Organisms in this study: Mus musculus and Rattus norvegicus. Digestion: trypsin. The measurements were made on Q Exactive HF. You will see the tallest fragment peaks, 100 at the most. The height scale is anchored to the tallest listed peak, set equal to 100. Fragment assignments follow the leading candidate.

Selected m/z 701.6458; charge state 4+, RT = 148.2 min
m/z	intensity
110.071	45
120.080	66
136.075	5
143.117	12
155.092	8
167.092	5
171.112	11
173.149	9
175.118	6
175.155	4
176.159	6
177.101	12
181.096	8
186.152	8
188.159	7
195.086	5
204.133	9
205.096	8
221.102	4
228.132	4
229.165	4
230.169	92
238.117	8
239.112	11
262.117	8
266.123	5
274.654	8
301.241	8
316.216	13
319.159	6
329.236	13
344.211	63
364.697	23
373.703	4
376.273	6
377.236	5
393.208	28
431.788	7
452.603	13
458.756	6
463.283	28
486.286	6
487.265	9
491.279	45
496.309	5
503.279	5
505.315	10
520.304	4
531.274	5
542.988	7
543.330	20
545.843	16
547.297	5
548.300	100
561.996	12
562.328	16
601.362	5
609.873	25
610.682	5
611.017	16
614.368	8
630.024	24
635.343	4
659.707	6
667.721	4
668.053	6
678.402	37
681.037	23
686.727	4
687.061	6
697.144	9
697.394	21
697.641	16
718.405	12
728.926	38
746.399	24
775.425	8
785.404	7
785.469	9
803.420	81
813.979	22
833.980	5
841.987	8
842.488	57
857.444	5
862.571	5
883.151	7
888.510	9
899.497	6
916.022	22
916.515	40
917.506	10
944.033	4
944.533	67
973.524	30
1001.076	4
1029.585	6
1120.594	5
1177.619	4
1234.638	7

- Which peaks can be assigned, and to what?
  505.315 [y2 +K[TMT6plex]E], 862.571 [y3 +K[TMT6plex]], 431.788 [y3^2], 496.309 [y4^2 +E], 545.843 [y5^2 +V], 609.873 [y6^2 +Q], 678.402 [y7^2 +H], 452.603 [y7^3], 728.926 [y8^2 +T], 486.286 [y8^3], 785.469 [y9^2 +L], 813.979 [y10^2 +G], 542.988 [y10^3], 842.488 [y11^2 +G], 561.996 [y11^3], 916.022 [y12^2 +F], 611.017 [y12^3], 944.533 [y13^2 +G], 630.024 [y13^3], 1001.076 [y14^2 +I], 667.721 [y14^3], 1029.585 [y15^2 +G], 686.727 [y15^3], 344.211 [b1 +[TMT6plex]-N], 491.279 [b2 +F], 548.300 [b3 +G], 746.399 [b5 +PT], 803.420 [b6 +G], 973.524 [b8 +IG], 1120.594 [b9 +F], 1177.619 [b10 +G], 1234.638 [b11 +G], 857.444 [b15^2], 601.362 [y6-NH3^2], 833.980 [y11-NH3^2], 531.274 [b3-NH3], 785.404 [b6-H2O], 316.216 [a1], 463.283 [a2], 520.304 [a3], 718.405 [a5], 775.425 [a6], 697.144 [precursor-H2O^4], 697.394 [precursor-NH3^4], 143.117 [GI-CO internal], 171.112 [GI internal], 177.101 [FG-CO internal], 205.096 [FG internal], 221.102 [TH-H2O internal], 228.132 [QV internal], 239.112 [TH internal], 262.117 [GFG internal], 266.123 [HQ internal], 110.071 [imm(H)], 120.080 [imm(F)], 230.169 [cleaved tag], 562.328 [y11^3 M+1], 668.053 [y14^3 M+1], 687.061 [y15^3 M+1], 697.641 [precursor-NH3^4 M+1]

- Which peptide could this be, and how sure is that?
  {"[TMT6plex]-NFGPTGIGFGGLTHQVEK[TMT6plex]K[TMT6plex]E": 0.99}

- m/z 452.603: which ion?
  The annotation at m/z 452.603 is y7^3, which stands for the last 7 residues (HQVEKKE), charge 3+.